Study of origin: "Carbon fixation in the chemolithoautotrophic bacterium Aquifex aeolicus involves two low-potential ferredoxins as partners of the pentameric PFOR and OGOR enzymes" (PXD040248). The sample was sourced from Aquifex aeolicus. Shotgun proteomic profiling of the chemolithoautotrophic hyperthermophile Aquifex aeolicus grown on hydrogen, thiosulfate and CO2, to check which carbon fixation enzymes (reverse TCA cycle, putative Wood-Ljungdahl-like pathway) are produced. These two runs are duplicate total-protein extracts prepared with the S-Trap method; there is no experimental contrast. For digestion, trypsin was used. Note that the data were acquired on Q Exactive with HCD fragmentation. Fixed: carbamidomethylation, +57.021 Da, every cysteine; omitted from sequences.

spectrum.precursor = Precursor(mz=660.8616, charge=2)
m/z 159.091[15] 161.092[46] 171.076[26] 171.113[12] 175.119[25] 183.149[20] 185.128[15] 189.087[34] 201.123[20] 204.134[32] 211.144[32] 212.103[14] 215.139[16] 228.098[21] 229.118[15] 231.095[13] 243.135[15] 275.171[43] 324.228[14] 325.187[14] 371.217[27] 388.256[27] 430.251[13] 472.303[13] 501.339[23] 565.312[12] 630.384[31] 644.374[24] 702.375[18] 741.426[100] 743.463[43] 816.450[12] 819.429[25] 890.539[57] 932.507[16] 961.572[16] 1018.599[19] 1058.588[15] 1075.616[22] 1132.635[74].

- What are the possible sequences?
  STGGGAFLELLAGK, secure

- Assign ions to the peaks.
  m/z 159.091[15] [unknown] 161.092[46] [a2] 171.076[26] [b2-H2O] 171.113[12] [unknown] 175.119[25] [unknown] 183.149[20] [unknown] 185.128[15] [internal LA] 189.087[34] [b2] 201.123[20] [unknown] 204.134[32] [y2] 211.144[32] [unknown] 212.103[14] [unknown] 215.139[16] [internal LE-CO] 228.098[21] [b3-H2O] 229.118[15] [unknown] 231.095[13] [unknown] 243.135[15] [internal LE] 275.171[43] [y3] 324.228[14] [unknown] 325.187[14] [unknown] 371.217[27] [unknown] 388.256[27] [y4] 430.251[13] [unknown] 472.303[13] [unknown] 501.339[23] [y5] 565.312[12] [unknown] 630.384[31] [y6] 644.374[24] [unknown] 702.375[18] [unknown] 741.426[100] [unknown] 743.463[43] [y7] 816.450[12] [unknown] 819.429[25] [unknown] 890.539[57] [y8] 932.507[16] [unknown] 961.572[16] [y9] 1018.599[19] [y10] 1058.588[15] [y11-NH3] 1075.616[22] [y11] 1132.635[74] [y12].

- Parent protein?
  Phosphoglycerate kinase (pgk, O66519), residues 371 to 384.

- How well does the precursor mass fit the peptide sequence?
  Calculation gives m/z 660.8615, hence an error of +0.1 ppm.